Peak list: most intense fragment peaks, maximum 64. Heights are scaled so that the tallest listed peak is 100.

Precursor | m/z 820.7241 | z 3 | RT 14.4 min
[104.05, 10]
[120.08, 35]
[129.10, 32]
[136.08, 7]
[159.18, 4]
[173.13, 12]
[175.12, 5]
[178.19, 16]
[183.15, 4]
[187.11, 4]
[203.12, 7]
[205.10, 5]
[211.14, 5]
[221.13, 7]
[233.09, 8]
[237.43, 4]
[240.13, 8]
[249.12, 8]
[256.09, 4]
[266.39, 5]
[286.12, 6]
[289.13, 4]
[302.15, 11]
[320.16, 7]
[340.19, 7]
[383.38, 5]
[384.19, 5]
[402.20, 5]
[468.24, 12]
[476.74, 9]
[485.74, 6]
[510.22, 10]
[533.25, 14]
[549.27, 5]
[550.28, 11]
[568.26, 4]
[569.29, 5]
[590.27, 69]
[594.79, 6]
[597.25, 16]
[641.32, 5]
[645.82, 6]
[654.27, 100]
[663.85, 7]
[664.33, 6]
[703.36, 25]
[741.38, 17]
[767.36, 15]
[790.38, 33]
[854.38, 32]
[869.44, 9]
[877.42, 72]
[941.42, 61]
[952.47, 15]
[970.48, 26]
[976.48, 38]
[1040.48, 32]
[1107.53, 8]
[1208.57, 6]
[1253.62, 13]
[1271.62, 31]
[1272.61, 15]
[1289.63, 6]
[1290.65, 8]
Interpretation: GSEKPLEQTFATMVSSLGSGM[Oxidation]MR
Estimated probability: 0.70
Lower-ranked matches: GSEKPLEQTFATMVSSLGSGMM[Oxidation]R - 0.30
The doubt is over which residue is modified.
Interpreted peaks, assuming the first:
- 104.05: immonium M
- 120.08: immonium F
- 175.12: y1
- 183.15: internal PL-28
- 187.11: internal VS
- 205.10: internal TM-28
- 211.14: internal PL
- 221.13: internal TF-28
- 233.09: internal TM
- 249.12: internal TF
- 256.09: b3-18
- 289.13: y2-17
- 302.15: internal TFA-18
- 320.16: internal TFA
- 340.19: internal PLE
- 384.19: y7^2+
- 402.20: b4
- 468.24: internal PLEQ
- 476.74: b9-18^2+
- 485.74: b9^2+
- 510.22: y4
- 533.25: y5-64
- 550.28: b10-18^2+
- 569.29: internal PLEQT
- 590.27: y6-64
- 594.79: b11^2+
- 597.25: y5
- 654.27: y6
- 703.36: y7-64
- 741.38: b7
- 767.36: y7
- 790.38: y8-64
- 854.38: y8
- 869.44: b8
- 877.42: y9-64
- 941.42: y9
- 952.47: b9-18
- 970.48: b9
- 1040.48: y10
- 1107.53: y11-64
- 1208.57: y12-64
- 1271.62: b12-18
- 1272.61: b12-17
- 1289.63: b12

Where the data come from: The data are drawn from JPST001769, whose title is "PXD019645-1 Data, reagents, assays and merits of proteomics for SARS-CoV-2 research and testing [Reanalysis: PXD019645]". Digested with trypsin. Instrument for these spectra: Orbitrap Fusion Lumos.